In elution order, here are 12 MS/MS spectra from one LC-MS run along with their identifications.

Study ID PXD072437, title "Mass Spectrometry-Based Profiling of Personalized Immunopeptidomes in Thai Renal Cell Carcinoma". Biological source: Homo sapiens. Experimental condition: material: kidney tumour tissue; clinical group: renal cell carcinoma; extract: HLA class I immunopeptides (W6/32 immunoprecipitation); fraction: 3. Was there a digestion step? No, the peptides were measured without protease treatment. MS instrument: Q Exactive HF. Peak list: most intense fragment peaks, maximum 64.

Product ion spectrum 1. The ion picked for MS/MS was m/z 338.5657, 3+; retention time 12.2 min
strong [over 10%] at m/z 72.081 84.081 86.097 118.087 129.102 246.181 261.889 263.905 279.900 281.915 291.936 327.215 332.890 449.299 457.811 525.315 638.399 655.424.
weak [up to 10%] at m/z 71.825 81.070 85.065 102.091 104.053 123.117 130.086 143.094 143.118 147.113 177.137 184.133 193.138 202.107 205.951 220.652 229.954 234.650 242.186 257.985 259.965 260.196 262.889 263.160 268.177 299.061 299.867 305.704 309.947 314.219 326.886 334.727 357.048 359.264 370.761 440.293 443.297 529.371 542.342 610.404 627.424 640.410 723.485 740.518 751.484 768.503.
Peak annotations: 72.081 (Imm-V) | 84.081 (Imm-K-17) | 86.097 (Imm-L/I) | 118.087 (y1) | 234.650 (b4-17(2+)) | 246.181 (y2) | 263.160 (b5-17(2+)) | 268.177 (b2-17) | 332.890 (parent-17(3+)) | 359.264 (y3) | 440.293 (b8-17(2+)) | 443.297 (y8(2+)) | 525.315 (b5-17) | 529.371 (y5) | 542.342 (b5) | 638.399 (b6-17) | 655.424 (b6) | 740.518 (a7) | 751.484 (b7-17) | 768.503 (b7)
Proposed peptide: KRLSGLLKV
Confidence in the match: very high, 99%
Next best: none
Modified residues: none
Formula: C46H88N14O11

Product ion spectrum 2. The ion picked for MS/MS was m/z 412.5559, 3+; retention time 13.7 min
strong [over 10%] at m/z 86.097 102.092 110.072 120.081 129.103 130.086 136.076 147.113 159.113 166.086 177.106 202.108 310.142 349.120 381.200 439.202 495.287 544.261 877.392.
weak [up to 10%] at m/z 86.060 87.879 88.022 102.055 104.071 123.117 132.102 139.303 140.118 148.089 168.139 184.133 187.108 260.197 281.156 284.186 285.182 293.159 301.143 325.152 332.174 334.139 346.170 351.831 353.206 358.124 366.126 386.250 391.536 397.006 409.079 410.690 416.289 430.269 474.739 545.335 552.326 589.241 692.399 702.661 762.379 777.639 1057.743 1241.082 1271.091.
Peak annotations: 86.097 (Imm-L/I) | 102.055 (Imm-E) | 110.072 (Imm-H) | 120.081 (Imm-F) | 129.103 (y1-18) | 130.086 (y1-17) | 136.076 (Imm-Y) | 147.113 (y1) | 260.197 (y2) | 334.139 (internal-FEG) | 346.170 (b5(2+)) | 353.206 (a3) | 381.200 (b3) | 410.690 (b6(2+)) | 416.289 (y4) | 439.202 (b7(2+)) | 544.261 (b4) | 545.335 (y5) | 692.399 (y6) | 877.392 (b7)
Proposed peptide: RSHYFEGVLK
Confidence in the match: very high, 99%
Next best: none
Modified residues: none
Formula: C57H86N16O15

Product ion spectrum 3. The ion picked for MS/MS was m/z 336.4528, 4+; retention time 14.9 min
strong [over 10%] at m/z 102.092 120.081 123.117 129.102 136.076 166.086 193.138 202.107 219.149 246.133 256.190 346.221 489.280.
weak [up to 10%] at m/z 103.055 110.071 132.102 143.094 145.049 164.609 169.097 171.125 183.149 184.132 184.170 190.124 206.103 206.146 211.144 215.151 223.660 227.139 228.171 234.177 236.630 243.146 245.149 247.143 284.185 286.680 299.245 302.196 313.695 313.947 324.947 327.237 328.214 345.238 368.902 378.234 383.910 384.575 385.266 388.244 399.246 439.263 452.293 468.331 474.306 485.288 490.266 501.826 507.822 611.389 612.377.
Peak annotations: 120.081 (Imm-F) | 136.076 (Imm-Y) | 166.086 (y1) | 219.149 (a2) | 247.143 (b2) | 327.237 (internal-VKV) | 399.246 (y10(3+)) | 474.306 (b4) | 507.822 (b9(2+))
Proposed peptide: FVKVVKNKAYF
Confidence in the match: high, 95%
Next best: none
Modified residues: none
Formula: C67H103N15O14

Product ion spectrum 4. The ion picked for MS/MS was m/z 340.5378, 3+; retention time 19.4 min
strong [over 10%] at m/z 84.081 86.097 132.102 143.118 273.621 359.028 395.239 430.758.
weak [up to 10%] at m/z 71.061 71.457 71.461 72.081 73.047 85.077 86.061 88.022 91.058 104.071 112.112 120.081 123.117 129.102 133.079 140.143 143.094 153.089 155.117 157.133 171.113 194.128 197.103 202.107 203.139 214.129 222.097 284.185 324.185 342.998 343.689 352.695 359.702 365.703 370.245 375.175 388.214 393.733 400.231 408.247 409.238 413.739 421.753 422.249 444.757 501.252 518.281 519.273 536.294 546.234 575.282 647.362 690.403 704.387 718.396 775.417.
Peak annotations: 84.081 (Imm-K-17) | 86.097 (Imm-L/I) | 120.081 (Imm-F) | 132.102 (y1) | 197.103 (b2-17) | 203.139 (y2) | 214.129 (b2) | 324.185 (b6(2+)) | 343.689 (b7-18(2+)) | 352.695 (b7(2+)) | 370.245 (internal-KGLA) | 400.231 (b8-18(2+)) | 409.238 (b8(2+)) | 444.757 (b9(2+)) | 501.252 (b5-18) | 519.273 (b5) | 647.362 (b6) | 704.387 (b7)
Proposed peptide: GRFGTKGLAI
Confidence in the match: very high, 98%
Next best: none
Modified residues: none
Formula: C46H78N14O12

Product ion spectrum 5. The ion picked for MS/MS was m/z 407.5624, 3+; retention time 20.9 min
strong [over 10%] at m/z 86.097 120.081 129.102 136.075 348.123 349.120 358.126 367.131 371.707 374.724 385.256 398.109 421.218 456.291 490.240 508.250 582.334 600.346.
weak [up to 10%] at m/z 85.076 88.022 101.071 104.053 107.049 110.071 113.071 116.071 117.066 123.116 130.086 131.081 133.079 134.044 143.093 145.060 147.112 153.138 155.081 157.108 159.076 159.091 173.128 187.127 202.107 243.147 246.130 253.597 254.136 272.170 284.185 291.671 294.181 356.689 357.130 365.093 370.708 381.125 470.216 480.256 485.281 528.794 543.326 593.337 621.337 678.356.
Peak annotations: 86.097 (Imm-L/I) | 116.071 (y1) | 136.075 (Imm-Y) | 202.107 (b3-18(2+)) | 272.170 (y2) | 291.671 (y6-18(2+)) | 385.256 (y3) | 421.218 (b3) | 456.291 (y4) | 480.256 (a4) | 490.240 (b4-18) | 508.250 (b4) | 543.326 (y5) | 582.334 (y6-18) | 593.337 (a5) | 600.346 (y6) | 621.337 (b5) | 678.356 (b6)
Proposed peptide: RTYSLGSALRP
Confidence in the match: very high, 99%
Next best: none
Modified residues: none
Formula: C53H89N17O16

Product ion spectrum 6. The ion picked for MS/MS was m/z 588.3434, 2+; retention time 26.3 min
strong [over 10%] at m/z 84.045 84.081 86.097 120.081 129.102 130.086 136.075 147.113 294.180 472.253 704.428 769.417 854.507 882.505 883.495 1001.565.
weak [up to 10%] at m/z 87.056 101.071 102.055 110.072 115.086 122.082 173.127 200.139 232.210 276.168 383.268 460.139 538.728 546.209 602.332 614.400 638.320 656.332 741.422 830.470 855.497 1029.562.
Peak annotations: 84.081 (Imm-K-17) | 86.097 (Imm-L/I) | 120.081 (Imm-F) | 129.102 (y1-18) | 130.086 (y1-17) | 147.113 (y1) | 276.168 (y2-18) | 294.180 (y2) | 472.253 (b4) | 638.320 (b6-18) | 656.332 (b6) | 704.428 (y6) | 741.422 (a7) | 769.417 (b7) | 854.507 (a8) | 882.505 (b8) | 1001.565 (y9-18) | 1029.562 (b9)
Proposed peptide: RVTDPSLIFK
Confidence in the match: very high, 99%
Next best: none
Modified residues: none
Formula: C54H90N14O15

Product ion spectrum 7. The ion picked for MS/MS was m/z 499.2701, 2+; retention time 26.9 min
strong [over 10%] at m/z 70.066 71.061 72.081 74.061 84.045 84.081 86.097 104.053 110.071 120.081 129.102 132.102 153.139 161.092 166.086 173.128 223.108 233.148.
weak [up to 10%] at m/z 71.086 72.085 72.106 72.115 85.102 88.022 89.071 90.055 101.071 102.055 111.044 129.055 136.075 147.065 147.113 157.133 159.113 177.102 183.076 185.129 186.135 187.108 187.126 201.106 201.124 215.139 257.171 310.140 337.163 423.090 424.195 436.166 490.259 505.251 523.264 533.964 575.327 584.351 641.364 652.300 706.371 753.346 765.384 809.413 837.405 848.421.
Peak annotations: 72.081 (Imm-V) | 74.061 (Imm-T) | 84.045 (Imm-E-18) | 86.097 (Imm-L/I) | 101.071 (Imm-Q) | 102.055 (Imm-E) | 110.071 (Imm-H) | 132.102 (y1) | 183.076 (b2-17) | 215.139 (y2-18) | 233.148 (y2) | 337.163 (b3) | 424.195 (b4) | 490.259 (parent-18(2+)) | 505.251 (b5-18) | 523.264 (b5) | 652.300 (b6) | 765.384 (b7) | 848.421 (b8-18)
Proposed peptide: AQHSVELTL
Confidence in the match: very high, 99%
Next best: none
Modified residues: none
Formula: C43H72N12O15

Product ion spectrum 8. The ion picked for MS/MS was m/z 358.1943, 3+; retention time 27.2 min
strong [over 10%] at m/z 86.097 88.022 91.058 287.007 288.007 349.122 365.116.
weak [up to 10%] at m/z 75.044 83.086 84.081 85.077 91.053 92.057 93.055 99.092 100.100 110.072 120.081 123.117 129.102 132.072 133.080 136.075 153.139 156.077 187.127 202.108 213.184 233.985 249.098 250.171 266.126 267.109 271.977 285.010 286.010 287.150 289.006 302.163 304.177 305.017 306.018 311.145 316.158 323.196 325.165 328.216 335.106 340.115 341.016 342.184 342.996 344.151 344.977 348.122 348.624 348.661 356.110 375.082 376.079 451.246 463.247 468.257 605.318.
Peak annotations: 86.097 (Imm-L/I) | 110.072 (Imm-H) | 120.081 (Imm-F) | 156.077 (y1) | 266.126 (y2-18) | 267.109 (y2-17) | 287.150 (b2-17) | 304.177 (b2) | 451.246 (b3) | 468.257 (y4) | 605.318 (b5)
Proposed peptide: FRFPGALQH
Confidence in the match: high, 90%
Next best: none
Modified residues: none
Formula: C51H73N15O11

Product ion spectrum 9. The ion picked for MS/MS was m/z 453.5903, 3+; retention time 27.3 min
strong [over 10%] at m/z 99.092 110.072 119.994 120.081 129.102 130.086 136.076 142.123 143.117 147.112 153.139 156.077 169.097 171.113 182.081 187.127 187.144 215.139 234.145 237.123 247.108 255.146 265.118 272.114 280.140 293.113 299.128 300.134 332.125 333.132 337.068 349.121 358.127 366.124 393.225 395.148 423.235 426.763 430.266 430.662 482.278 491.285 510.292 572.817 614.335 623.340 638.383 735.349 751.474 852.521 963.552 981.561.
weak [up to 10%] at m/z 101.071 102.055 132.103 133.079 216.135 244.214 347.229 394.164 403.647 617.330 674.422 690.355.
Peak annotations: 102.055 (Imm-E) | 129.102 (y1-18) | 130.086 (y1-17) | 136.076 (Imm-Y) | 147.112 (y1) | 187.144 (a2) | 215.139 (b2) | 216.135 (y2-18) | 234.145 (y2) | 347.229 (y3) | 394.164 (internal-TYE) | 426.763 (y7(2+)) | 482.278 (y8-18(2+)) | 491.285 (y8(2+)) | 510.292 (y4) | 572.817 (y9(2+)) | 614.335 (y10-18(2+)) | 623.340 (y10(2+)) | 638.383 (y5) | 751.474 (y6) | 852.521 (y7) | 963.552 (y8-18) | 981.561 (y8)
Proposed peptide: ITYETLKYISK
Confidence in the match: very high, 99%
Next best: none
Modified residues: none
Formula: C64H103N13O19

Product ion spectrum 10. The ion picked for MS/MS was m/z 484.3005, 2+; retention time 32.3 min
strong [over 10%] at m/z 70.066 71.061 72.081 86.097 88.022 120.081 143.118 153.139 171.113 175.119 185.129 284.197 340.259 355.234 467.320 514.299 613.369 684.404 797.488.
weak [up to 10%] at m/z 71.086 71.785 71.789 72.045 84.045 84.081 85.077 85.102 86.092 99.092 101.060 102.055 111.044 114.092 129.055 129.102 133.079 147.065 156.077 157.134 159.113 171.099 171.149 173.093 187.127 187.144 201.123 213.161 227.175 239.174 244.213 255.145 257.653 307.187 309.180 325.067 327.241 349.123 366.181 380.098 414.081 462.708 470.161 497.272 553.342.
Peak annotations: 70.066 (Imm-P) | 72.081 (Imm-V) | 84.045 (Imm-E-18) | 86.097 (Imm-L/I) | 102.055 (Imm-E) | 143.118 (a2) | 157.134 (internal-LA-28) | 171.113 (b2) | 175.119 (y1) | 185.129 (internal-LA) | 213.161 (internal-VL) | 257.653 (y4(2+)) | 284.197 (b3) | 307.187 (y5(2+)) | 327.241 (a4) | 355.234 (b4) | 497.272 (y4-17) | 514.299 (y4) | 613.369 (y5) | 684.404 (y6) | 797.488 (y7)
Proposed peptide: AVLAVPLER
Confidence in the match: very high, 98%
Next best: none
Modified residues: none
Formula: C44H78N12O12

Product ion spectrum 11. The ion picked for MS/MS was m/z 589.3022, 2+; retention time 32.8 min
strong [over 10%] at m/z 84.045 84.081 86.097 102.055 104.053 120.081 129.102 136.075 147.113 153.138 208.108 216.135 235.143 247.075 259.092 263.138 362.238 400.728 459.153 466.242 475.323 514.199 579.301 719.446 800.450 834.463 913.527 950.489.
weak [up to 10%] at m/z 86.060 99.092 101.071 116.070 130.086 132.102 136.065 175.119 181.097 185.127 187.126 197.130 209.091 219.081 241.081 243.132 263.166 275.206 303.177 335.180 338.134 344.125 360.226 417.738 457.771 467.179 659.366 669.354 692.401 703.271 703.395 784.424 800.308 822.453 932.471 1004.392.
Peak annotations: 84.045 (a1) | 84.081 (Imm-K-17) | 86.097 (Imm-L/I) | 101.071 (Imm-Q) | 104.053 (Imm-M) | 129.102 (y1-18) | 130.086 (y1-17) | 147.113 (y1) | 275.206 (y2) | 344.125 (b3) | 360.226 (y6(2+)) | 362.238 (y3) | 417.738 (y7(2+)) | 459.153 (b4) | 475.323 (y4) | 703.271 (b6) | 719.446 (y6) | 834.463 (y7)
Proposed peptide: [Gln->pyro-Glu]-QTMDMIISKK
Confidence in the match: very high, 99%
Next best: none
Modified residues: cyclisation to pyroglutamate on the N-terminus
Formula: C50H88N12O16S2

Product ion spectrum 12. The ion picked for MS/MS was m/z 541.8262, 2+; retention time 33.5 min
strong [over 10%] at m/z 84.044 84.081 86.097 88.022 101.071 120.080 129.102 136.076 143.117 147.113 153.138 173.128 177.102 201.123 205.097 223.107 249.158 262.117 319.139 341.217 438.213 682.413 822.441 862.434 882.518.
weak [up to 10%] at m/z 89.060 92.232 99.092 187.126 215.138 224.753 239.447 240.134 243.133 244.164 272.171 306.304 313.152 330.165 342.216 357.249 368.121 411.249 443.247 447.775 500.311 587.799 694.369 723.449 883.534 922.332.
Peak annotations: 84.044 (Imm-E-18) | 84.081 (Imm-K-17) | 86.097 (Imm-L/I) | 129.102 (y1-18) | 147.113 (y1) | 173.128 (a2) | 201.123 (b2) | 244.164 (y2) | 330.165 (internal-SLE) | 341.217 (y3) | 443.247 (internal-SLEI) | 682.413 (y6) | 882.518 (y8)
Proposed peptide: TVSLEIVPPK
Confidence in the match: very high, 99%
Next best: none
Modified residues: none
Formula: C50H87N11O15